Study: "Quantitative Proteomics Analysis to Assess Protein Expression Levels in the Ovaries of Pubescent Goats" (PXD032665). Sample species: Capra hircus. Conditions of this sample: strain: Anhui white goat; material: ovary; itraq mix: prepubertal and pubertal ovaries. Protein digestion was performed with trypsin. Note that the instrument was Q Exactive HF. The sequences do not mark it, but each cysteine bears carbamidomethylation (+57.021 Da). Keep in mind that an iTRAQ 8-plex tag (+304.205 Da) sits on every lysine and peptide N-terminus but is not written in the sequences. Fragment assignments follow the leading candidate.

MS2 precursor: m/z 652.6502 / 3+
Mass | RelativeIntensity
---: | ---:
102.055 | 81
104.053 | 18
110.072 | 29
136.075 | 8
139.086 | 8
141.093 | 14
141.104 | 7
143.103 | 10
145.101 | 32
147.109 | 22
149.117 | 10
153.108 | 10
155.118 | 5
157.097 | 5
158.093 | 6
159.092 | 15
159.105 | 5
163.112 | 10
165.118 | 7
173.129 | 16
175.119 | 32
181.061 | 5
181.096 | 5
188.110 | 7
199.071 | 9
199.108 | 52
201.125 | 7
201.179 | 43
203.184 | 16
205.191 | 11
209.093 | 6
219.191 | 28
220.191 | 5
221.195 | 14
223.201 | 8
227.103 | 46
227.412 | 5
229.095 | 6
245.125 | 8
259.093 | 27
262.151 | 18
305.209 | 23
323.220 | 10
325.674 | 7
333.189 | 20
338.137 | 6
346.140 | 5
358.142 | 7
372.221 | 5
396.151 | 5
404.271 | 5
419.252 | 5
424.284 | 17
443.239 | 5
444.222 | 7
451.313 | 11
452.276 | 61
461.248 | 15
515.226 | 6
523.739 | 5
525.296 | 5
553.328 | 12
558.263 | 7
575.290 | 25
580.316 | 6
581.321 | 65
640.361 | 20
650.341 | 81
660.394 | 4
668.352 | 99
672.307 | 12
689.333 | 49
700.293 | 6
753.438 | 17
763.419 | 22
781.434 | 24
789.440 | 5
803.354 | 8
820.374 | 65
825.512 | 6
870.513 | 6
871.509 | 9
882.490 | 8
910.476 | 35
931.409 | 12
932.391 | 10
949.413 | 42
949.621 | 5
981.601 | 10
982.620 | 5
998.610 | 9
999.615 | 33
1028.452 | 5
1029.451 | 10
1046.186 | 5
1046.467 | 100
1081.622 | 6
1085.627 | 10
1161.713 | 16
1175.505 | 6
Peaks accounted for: 102.055 imm(E), 104.053 imm(M), 158.093 y1-NH3, 173.129 int. SL-CO, 175.119 y1, 199.108 int. EP-CO, 201.125 int. SL, 209.093 int. EP-H2O, 227.103 int. EP, 229.095 int. NN, 245.125 y2-NH3, 262.151 y2, 333.189 y3, 358.142 int. PEM, 424.284 a1, 443.239 y4-H2O, 444.222 y4-NH3, 452.276 b1, 461.248 y4, 515.226 y9-NH3++, 523.739 y9++, 553.328 a2, 558.263 y5-NH3, 575.290 y5, 581.321 b2, 640.361 a3, 650.341 b3-H2O, 668.352 b3, 672.307 y6-NH3, 689.333 y6, 763.419 b4-H2O, 781.434 b4, 803.354 y7-NH3, 820.374 y7, 882.490 a5, 910.476 b5, 931.409 y8-H2O, 932.391 y8-NH3, 949.413 y8, 1028.452 y9-H2O, 1029.451 y9-NH3, 1046.467 y9, 1175.505 y10
Peptide call: FESLEPEMNNQASR (firm, 99%)
Monoisotopic mass: 1954.9361 Da; Mass error: -3.8 ppm; Bonds covered: 13 of 13; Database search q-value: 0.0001; Neutral mass: 1954.929 Da